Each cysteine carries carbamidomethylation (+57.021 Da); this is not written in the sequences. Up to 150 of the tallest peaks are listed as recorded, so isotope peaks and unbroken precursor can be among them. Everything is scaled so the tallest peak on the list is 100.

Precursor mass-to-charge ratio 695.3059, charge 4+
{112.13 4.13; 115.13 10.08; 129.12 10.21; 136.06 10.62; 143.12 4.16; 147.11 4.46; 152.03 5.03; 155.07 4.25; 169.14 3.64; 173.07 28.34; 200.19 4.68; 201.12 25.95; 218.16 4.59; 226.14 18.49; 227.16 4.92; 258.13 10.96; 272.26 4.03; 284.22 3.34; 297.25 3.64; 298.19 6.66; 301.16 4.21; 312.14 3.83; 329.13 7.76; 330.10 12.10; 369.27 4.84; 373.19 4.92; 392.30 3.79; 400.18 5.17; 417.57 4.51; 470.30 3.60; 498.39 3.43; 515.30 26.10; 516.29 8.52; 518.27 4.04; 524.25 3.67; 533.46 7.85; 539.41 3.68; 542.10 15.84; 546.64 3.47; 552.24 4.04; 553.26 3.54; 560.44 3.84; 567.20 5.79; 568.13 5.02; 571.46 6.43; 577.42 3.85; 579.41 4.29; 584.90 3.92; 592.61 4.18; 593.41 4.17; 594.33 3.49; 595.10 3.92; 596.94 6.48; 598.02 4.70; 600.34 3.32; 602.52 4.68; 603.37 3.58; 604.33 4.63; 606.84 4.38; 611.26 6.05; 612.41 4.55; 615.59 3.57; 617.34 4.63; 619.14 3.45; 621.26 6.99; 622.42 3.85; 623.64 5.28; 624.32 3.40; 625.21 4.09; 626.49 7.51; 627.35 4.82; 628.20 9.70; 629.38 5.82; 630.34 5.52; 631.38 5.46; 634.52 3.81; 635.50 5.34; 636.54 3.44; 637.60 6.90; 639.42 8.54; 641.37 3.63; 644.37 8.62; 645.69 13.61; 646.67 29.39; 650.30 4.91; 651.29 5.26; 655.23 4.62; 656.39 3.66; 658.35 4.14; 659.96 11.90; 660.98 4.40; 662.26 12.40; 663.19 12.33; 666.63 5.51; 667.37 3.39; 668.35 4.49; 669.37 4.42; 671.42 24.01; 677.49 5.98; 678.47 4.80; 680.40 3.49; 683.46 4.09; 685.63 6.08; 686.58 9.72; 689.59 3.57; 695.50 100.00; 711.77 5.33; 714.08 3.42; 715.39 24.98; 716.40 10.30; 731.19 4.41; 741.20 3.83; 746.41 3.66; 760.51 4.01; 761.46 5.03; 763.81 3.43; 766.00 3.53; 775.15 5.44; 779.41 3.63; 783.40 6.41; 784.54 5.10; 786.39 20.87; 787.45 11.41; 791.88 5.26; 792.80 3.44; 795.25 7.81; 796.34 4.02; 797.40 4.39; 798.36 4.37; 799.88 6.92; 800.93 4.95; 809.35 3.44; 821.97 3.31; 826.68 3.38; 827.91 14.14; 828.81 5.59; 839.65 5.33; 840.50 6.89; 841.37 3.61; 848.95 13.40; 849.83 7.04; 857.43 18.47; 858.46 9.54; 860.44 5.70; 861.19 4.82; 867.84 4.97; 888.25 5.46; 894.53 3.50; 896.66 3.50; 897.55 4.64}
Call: AEGAATEEEGT(ph)PKESEPQAAAEPAEAK, likely, 75% / AEGAATEEEGTPKES(ph)EPQAAAEPAEAK, unlikely, 20%
Source protein: Brain acid soluble protein 1 (BASP1, P80723); Species: Homo sapiens; Neutral mass: 2777.194 Da
What each peak is (top candidate):
  129.12 y1-H2O
  147.11 y1
  173.07 a2
  201.12 b2
  218.16 y2
  258.13 b3
  329.13 b4
  400.18 b5
  515.30 y5
  516.29 y5 13C
  644.37 y6
  715.39 y7
  716.40 y7 13C
  786.39 y8
  787.45 y8 13C
  848.95 b16 2+
  857.43 y9
  858.46 y9 13C

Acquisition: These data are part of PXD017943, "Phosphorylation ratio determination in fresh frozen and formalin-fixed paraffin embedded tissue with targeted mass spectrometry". The analysed material came from Homo sapiens. Sample conditions: material: fresh frozen brain tissue; clinical group: normal brain. MS instrument: Orbitrap Fusion Lumos. Expect fragment mass errors of up to 0.5 m/z.